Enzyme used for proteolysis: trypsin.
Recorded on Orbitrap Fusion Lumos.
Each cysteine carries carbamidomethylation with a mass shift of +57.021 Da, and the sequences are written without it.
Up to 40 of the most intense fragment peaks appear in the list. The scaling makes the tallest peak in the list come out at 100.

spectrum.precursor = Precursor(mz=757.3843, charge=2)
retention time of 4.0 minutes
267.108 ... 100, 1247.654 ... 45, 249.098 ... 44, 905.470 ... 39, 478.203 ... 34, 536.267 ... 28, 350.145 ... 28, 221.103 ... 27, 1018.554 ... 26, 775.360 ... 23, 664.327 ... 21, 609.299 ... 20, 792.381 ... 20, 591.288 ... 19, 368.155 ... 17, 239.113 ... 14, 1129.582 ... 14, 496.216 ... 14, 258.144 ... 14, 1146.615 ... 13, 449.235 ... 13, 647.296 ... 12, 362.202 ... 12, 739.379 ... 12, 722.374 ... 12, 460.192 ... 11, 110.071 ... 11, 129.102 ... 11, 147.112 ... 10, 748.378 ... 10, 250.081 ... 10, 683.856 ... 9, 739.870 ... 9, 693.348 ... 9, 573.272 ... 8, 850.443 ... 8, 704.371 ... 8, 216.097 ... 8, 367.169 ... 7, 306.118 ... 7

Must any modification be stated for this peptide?
The answer is no.

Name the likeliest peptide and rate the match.
- EHTQLLQQSSSQK (firm)

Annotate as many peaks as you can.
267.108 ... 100 b2, 1247.654 ... 45 y11, 249.098 ... 44 b2-H2O, 905.470 ... 39 y8, 478.203 ... 34 b4-H2O, 536.267 ... 28 y5, 350.145 ... 28 b3-H2O, 221.103 ... 27 none, 1018.554 ... 26 y9, 775.360 ... 23 y7-NH3, 664.327 ... 21 y6, 609.299 ... 20 b5, 792.381 ... 20 y7, 591.288 ... 19 b5-H2O, 368.155 ... 17 b3, 239.113 ... 14 a2, 1129.582 ... 14 y10-NH3, 496.216 ... 14 b4, 258.144 ... 14 y2-NH3, 1146.615 ... 13 y10, 449.235 ... 13 y4, 647.296 ... 12 y6-NH3, 362.202 ... 12 y3, 739.379 ... 12 none, 722.374 ... 12 b6, 460.192 ... 11 none, 110.071 ... 11 imm. H, 129.102 ... 11 y1-H2O, 147.112 ... 10 y1, 748.378 ... 10 prec-H2O++, 250.081 ... 10 none, 683.856 ... 9 y12-H2O++, 739.870 ... 9 none, 693.348 ... 9 none, 573.272 ... 8 none, 850.443 ... 8 b7, 704.371 ... 8 b6-H2O, 216.097 ... 8 int. QS, 367.169 ... 7 int. HTQ, 306.118 ... 7 none

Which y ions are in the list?
y1, y3, y4, y5, y6, y7, y8, y9, y10 and y11.

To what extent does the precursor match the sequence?
m/z (calc) = 757.3839; error = +0.5 ppm.

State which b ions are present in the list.
b2, b3, b4, b5, b6 and b7.